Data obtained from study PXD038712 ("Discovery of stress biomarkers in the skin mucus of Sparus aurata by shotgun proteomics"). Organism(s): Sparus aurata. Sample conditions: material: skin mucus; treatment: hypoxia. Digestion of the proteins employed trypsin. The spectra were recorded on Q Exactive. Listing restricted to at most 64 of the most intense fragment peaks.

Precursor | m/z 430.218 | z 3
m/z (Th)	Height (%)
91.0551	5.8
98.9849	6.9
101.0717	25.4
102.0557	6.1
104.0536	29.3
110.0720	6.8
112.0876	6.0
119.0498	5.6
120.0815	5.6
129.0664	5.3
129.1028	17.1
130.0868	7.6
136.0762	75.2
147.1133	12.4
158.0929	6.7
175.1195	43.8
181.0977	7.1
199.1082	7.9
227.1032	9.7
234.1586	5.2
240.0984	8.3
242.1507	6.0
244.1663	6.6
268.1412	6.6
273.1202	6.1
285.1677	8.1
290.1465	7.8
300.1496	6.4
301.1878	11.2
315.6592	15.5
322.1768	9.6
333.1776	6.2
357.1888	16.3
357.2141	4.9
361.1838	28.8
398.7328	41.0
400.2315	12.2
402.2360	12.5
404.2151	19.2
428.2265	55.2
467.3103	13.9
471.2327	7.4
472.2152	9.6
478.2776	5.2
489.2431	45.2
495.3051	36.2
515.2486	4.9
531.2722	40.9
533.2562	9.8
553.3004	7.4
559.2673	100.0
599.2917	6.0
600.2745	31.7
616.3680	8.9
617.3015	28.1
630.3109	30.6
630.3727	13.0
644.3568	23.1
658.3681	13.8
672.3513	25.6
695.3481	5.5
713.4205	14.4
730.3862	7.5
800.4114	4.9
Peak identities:
b5	559.2673
b4	428.2265
y4	489.2431
y1	175.1195
a5	531.2722
y5-NH3	600.2745
Imm-M	104.0536
y3	361.1838
y5	617.3015
b6	672.3513
Imm-Q	101.0717
a6	644.3568
b3	357.1888
a4	400.2315
y4-NH3	472.2152
y2	290.1465
y6	730.3862
y4-H2O	471.2327
y3^2+	181.0977
y1-NH3	158.0929
y5-H2O^2+	300.1496
y2-NH3	273.1202
Imm-E	102.0557
Imm-R-NH3	112.0876
internal LQ	242.1507
y5-H2O	599.2917
b7	800.4114
Proposed sequence: RAEAMLQQADR (prob. 99%)
Elemental formula: C51H89N19O18S
Cleavages seen: 8 of 10